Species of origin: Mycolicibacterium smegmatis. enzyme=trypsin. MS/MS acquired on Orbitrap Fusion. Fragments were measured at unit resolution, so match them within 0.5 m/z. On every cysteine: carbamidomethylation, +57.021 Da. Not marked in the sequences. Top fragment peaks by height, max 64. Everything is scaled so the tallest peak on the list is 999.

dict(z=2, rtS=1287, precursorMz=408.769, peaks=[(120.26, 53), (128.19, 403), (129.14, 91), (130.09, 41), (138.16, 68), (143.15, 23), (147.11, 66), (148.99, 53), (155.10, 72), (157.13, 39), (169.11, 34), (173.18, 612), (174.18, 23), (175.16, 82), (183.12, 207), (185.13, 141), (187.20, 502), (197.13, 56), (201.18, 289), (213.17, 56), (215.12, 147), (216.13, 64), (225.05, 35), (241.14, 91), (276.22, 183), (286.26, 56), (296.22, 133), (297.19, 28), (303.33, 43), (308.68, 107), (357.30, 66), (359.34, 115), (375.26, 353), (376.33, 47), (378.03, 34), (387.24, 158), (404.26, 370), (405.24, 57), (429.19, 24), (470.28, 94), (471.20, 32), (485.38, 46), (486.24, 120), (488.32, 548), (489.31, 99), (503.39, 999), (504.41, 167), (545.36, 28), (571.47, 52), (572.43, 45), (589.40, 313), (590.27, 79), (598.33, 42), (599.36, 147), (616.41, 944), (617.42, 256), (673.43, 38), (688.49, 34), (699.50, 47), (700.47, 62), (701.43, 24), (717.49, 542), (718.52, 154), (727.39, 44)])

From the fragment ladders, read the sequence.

With m/z 408.769 and charge 2+, the precursor has a neutral mass of 815.523 Da.

y fragments, read from the C-terminus, starting with one water and one proton (19.018):
y1 147.11: +128.09 = K/Q
y2 303.33: +156.22 = R
y3 404.26: +100.93 = T
y4 503.39: +99.13 = V
y5 616.41: +113.02 = L/I
y6 717.49: +101.08 = T
Remaining mass between the last y ion and MH+: 99.04 = V

Matched peptide: VTLVTRK. Calculated mass: 815.523 Da. The mass differences alone cannot distinguish L from I or K from Q.

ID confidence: high
Peaks accounted for: [(147.11, "y1"), (303.33, "y2"), (404.26, "y3"), (503.39, "y4"), (616.41, "y5"), (308.68, "y5++"), (717.49, "y6"), (359.34, "y6++"), (201.18, "b2"), (387.24, "y3-NH3"), (485.38, "y4-H2O"), (598.33, "y5-H2O"), (599.36, "y5-NH3"), (699.50, "y6-H2O"), (700.47, "y6-NH3"), (183.12, "b2-H2O"), (296.22, "b3-H2O"), (173.18, "a2"), (405.24, "y3 isotope"), (504.41, "y4 isotope"), (617.42, "y5 isotope"), (701.43, "y6-NH3 isotope"), (718.52, "y6 isotope")]